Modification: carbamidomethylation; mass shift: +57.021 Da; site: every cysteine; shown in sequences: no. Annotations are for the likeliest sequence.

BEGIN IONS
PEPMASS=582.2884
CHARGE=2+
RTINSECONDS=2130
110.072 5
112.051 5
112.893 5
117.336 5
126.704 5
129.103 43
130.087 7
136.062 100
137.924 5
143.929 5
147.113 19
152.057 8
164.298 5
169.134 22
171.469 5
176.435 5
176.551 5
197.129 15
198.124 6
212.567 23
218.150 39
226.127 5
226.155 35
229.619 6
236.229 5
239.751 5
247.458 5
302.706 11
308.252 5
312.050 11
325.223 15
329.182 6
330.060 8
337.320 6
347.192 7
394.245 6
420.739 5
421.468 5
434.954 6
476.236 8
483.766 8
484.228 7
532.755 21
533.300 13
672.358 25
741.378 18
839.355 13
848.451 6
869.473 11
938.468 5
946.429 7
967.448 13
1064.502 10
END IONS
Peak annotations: 147.113 = y1, 218.150 = y2, 347.192 = y3, 476.236 = y4, 672.358 = y6, 839.355 = y7, 967.448 = y8, 484.228 = y8^2+, 1064.502 = y9, 532.755 = y9^2+, 197.129 = b2, 325.223 = b3, 946.429 = b8, 129.103 = y1-H2O, 130.087 = y1-NH3, 329.182 = y3-H2O, 741.378 = y7-H3PO4, 869.473 = y8-H3PO4, 483.766 = y9-H3PO4^2+, 394.245 = b4-H3PO4, 848.451 = b8-H3PO4, 169.134 = a2, 533.300 = prec-H3PO4^2+, 226.155 = int. PK
Rank 1: VPKS(ph)PVEEAK
Assignment confidence: 99%
PTMs: phosphorylation on S4
Formula: C48H83N12O19P
Backbone bonds with an ion: 8 of 9
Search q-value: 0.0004
Source protein: Neurofilament medium polypeptide (NEFM, P07197)
Residues: 682-691
Species: Homo sapiens

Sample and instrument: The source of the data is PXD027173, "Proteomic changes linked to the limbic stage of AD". Organism of origin: Homo sapiens. Sample details: material: brain tissue, CA1 field of hippocampus; clinical group: Alzheimer's disease (Braak stage III-IV); extract: Fe(III)-IMAC phosphopeptide enrichment. For digestion, trypsin was used. Tandem mass spectra were obtained on Q Exactive HF by means of HCD fragmentation.